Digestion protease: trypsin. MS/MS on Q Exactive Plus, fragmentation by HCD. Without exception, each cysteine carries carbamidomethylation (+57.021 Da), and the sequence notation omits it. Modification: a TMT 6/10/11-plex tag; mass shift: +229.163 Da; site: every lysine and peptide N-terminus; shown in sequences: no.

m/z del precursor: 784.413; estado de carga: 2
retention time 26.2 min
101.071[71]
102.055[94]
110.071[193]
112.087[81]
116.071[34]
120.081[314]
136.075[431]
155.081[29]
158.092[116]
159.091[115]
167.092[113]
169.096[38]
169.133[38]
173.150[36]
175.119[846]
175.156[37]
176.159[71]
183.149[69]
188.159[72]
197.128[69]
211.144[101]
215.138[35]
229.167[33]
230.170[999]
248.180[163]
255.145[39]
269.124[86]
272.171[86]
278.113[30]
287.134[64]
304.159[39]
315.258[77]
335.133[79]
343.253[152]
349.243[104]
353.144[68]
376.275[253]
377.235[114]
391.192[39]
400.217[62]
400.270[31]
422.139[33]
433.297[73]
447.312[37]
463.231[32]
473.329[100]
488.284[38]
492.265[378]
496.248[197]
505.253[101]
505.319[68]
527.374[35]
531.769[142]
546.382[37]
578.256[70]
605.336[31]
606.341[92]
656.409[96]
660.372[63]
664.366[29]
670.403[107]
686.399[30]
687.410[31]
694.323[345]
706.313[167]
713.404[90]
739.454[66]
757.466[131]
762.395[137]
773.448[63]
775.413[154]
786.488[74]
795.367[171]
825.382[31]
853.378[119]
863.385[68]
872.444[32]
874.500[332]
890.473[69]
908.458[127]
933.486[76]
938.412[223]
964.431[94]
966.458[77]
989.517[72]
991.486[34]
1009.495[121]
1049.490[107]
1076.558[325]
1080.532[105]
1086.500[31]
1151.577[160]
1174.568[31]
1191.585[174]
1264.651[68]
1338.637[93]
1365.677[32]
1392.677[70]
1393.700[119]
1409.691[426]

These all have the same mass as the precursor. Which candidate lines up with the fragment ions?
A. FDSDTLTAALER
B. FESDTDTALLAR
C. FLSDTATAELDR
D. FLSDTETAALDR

A
b and y ions matched to peaks: 19 for A, 5 for B, 6 for C and 6 for D.

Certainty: 0.99
Matched peaks: 230.170 cleaved tag; 175.119 y1; 492.265 b2; 694.323 b4; 874.500 y8; 1076.558 y10; 120.081 imm. F; 1191.585 y11; 795.367 b5; 1151.577 b9; 775.413 prec-H2O 2+; 908.458 b6; 1009.495 b7; 1393.700 b11; 158.092 y1-NH3; 377.235 b1; 1080.532 b8; 349.243 a1; 102.055 imm. E; 112.087 imm. R-NH3; 989.517 y9; 1264.651 b10; 287.134 y2-NH3; 773.448 y7; 660.372 y6; 400.217 y3-NH3; 304.159 y2; 488.284 y4; 991.486 b7-H2O; 1174.568 y11-NH3